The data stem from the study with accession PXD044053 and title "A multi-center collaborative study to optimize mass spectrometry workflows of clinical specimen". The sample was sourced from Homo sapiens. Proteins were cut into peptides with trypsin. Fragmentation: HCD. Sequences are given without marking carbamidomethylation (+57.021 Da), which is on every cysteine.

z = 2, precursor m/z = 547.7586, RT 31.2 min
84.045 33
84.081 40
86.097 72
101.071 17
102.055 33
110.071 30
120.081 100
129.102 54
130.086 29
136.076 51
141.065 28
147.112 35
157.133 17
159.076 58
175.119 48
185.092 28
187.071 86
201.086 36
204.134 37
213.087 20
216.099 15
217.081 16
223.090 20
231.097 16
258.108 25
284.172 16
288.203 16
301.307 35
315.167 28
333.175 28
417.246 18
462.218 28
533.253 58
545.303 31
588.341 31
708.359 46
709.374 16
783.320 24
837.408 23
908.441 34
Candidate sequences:
- GEAEYQEIR | 99%
Bonds covered: 7 of 8
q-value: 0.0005
Protein match: Nectin-1 (NECTIN1, Q15223)
Protein positions: 191-199
Annotated peaks: b2 187.071 | immonium L/I 86.097 | a2 159.076 | immonium Y 136.076 | y1 175.119 | y5 708.359 | y7 908.441 | immonium E-H2O 84.045 | immonium E 102.055 | y4 545.303 | b3 258.108 | y6 837.408 | y3 417.246 | immonium Q 101.071 | y2 288.203